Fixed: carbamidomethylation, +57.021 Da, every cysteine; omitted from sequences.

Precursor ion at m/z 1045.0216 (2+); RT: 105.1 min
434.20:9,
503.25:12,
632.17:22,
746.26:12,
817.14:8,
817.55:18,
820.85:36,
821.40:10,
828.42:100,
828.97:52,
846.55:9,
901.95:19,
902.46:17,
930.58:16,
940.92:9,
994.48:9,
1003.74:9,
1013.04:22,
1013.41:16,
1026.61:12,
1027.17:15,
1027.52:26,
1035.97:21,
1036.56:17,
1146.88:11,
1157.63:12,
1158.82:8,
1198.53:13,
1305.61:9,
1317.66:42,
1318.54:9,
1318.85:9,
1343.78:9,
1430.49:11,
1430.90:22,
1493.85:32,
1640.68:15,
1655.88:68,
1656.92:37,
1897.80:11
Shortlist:
1. TNAFPQLCINLANESLQR [0.99]
Modifications: only the fixed ones
Formula: C89H145N27O29S
Calculated monoisotopic mass: 2088.0422 Da
Precursor mass error: -6.5 ppm
Intensity explained: 61%
Backbone bonds with an ion: 11 of 17
Species: Prymnesium parvum
Precursor neutral mass: 2088.029 Da
Order not shown by the fragments: N2-A3, P5-Q6, I9-N10, S15-R18
Fragment matches: y4 at 503.25; y5 at 632.17; y6 at 746.26; y7 at 817.55; y8 at 930.58; y10 at 1157.63; y11 at 1317.66; y12 at 1430.90; y14 at 1655.88; y14^2+ at 828.42; y15^2+ at 901.95; y17^2+ at 994.48; b4 at 434.20; b12 at 1343.78; y9-H2O at 1026.61; b17-NH3 at 1897.80; b9-H2O or y9-NH3 at 1027.52; parent-H2O^2+ at 1035.97; y10 isotope at 1158.82; y11 isotope at 1318.54; y14 isotope at 1656.92

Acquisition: Material from Prymnesium parvum was analysed. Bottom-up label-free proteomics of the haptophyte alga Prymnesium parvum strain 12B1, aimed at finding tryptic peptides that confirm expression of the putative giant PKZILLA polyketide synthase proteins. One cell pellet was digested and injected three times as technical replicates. Enzyme: trypsin. Run on Orbitrap Fusion, fragmented with CID. Fragment m/z values are accurate only to about 0.5.